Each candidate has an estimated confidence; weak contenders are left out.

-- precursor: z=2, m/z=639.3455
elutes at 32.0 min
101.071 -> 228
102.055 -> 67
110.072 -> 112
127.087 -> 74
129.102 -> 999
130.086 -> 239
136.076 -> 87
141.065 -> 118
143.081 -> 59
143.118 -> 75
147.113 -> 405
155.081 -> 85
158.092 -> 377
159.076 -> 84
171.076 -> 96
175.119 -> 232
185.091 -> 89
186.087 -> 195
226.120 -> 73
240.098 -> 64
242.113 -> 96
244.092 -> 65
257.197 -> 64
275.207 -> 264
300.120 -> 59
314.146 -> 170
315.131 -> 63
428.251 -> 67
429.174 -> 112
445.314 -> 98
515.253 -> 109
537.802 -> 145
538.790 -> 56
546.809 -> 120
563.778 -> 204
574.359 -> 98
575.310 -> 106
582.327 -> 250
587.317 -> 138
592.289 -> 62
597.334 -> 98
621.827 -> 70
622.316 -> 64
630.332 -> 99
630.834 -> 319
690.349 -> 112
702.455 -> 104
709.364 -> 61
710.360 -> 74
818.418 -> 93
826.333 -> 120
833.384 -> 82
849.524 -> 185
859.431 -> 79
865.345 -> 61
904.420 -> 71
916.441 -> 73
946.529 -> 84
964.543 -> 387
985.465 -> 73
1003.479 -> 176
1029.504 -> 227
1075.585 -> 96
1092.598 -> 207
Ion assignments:
  147.113 y1
  275.207 y2
  445.314 y4
  574.359 y5
  702.455 y6
  849.524 y7
  964.543 y8
  1092.598 y9
  546.809 y9^2
  582.327 y10^2
  186.087 b2
  314.146 b3
  429.174 b4
  833.384 b7
  904.420 b8
  1003.479 b9
  129.102 y1-H2O
  130.086 y1-NH3
  257.197 y2-H2O
  946.529 y8-H2O
  1075.585 y9-NH3
  537.802 y9-H2O^2
  985.465 b9-H2O
  158.092 a2
  630.332 precursor-H2O^2
  630.834 precursor-NH3^2
  244.092 internal QD
  315.131 internal AQD
  428.251 internal KEAV
  101.071 imm. Q
  102.055 imm. E
Peptide: NAQDFKEAVKK
Certainty: confident
PTMs: none; Chemical formula: C56H92N16O18; Monoisotopic mass: 1276.6776 Da; Precursor error: -0.9 ppm; Backbone bonds with an ion: 10 of 10; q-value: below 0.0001; Source protein: Collagen alpha-1(VI) chain (Col6a1, Q04857); Location: 682-692

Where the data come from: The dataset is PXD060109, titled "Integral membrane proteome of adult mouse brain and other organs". The sample comes from Mus musculus. Sample details: genotype: wild type; material: bladder; extract: integral membrane fraction (carbonate-extracted); time: adult. The digesting enzyme was trypsin.